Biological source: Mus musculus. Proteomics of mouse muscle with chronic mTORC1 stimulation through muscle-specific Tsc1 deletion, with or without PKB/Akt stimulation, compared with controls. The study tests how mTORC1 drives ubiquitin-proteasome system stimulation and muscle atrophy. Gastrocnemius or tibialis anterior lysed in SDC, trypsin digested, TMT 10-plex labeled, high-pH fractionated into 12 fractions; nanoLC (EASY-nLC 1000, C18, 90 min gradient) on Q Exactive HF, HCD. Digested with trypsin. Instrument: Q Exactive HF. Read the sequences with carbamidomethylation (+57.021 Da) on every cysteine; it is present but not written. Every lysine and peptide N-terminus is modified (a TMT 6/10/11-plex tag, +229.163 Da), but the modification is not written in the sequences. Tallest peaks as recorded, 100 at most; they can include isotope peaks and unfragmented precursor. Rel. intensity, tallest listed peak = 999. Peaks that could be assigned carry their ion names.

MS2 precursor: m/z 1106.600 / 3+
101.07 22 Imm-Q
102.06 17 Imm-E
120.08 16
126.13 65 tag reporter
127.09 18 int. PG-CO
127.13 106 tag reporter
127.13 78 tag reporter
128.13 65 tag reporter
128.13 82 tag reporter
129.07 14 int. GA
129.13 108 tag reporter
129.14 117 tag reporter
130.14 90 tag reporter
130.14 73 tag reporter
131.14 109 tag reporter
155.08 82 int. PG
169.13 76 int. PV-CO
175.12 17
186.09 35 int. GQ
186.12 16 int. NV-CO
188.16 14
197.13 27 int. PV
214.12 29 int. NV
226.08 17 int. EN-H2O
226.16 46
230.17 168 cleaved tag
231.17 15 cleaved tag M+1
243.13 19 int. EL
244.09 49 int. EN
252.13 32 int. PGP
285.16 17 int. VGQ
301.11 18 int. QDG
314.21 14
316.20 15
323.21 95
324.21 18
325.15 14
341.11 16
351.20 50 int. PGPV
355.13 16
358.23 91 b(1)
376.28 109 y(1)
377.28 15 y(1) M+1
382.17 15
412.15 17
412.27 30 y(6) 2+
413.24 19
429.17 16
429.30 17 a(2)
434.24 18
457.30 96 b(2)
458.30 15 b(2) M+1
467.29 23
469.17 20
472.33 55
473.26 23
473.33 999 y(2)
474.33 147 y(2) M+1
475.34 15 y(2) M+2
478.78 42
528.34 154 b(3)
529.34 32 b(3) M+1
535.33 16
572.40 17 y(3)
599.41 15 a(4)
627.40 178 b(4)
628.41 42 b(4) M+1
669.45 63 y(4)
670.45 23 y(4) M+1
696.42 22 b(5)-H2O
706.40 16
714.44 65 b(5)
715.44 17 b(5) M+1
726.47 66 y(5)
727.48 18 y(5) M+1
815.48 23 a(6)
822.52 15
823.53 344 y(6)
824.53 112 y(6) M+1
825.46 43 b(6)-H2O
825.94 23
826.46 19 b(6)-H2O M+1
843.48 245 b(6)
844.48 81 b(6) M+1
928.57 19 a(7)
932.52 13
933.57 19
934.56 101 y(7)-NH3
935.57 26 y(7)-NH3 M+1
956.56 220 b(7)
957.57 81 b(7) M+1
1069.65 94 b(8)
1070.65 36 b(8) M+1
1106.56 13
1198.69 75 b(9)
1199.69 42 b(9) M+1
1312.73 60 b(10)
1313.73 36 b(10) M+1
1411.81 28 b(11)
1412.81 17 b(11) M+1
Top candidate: QVAVSELLENVGQVNEQDGGAQPGPVPK [0.99]
Molecular formula: C138[13C]8H239N37[15N]2O48
Theoretical neutral mass: 3316.7669 Da
Intensity explained: 90%
Cleavages seen: 17 of 27
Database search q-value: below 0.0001
From protein: Wolframin (Wfs1, P56695)
Location: 195-222
Organism: Mus musculus
Neutral mass: 3316.778 Da
Stretches of unproven order: G12-Q22